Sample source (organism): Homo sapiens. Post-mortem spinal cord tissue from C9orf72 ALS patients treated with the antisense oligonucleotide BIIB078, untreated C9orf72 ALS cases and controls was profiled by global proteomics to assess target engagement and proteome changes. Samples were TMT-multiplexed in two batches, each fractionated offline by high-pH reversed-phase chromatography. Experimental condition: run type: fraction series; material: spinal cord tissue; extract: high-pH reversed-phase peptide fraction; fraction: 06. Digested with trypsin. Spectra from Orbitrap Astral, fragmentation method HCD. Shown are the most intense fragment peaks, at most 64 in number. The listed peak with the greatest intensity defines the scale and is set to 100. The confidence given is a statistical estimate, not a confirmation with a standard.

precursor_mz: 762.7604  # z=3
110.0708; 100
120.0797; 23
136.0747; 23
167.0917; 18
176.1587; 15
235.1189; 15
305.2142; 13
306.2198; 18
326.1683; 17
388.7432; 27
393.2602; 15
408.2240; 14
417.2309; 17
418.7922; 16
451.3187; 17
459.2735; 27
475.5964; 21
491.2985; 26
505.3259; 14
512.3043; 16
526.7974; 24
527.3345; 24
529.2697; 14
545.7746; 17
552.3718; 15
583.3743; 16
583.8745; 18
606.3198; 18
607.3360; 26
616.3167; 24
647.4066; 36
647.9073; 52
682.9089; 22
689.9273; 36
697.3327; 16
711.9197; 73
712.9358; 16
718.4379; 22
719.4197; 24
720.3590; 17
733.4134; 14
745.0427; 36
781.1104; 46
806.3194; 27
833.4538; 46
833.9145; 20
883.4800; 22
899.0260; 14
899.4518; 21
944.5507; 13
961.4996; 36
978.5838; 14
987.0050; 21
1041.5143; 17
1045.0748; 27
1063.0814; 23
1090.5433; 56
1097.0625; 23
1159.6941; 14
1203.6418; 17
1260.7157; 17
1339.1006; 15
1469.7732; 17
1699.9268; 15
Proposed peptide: (tmtpro)-WDNIQELLGHPVEK(tmtpro) - confident, 99%
Modified residues: a TMTpro tag on the N-terminus and a TMTpro tag on K14
Elemental formula: C92[13C]14H166N22[15N]4O29
Explained intensity: 25%
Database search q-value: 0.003
Organism: Homo sapiens
Residues the ladder does not order: L8-H10, P11-E13
Annotation: 110.0708 (immonium H); 1090.5433 (b(6)); 833.4538 (b(4)); 961.4996 (b(5)); 388.7432 (y(4)(2+)); 491.2985 (b(1)); 606.3198 (b(2)); 451.3187 (y(1)); 1203.6418 (b(7)); 326.1683 (int PVE); 720.3590 (b(3)); 305.2142 (tag ion)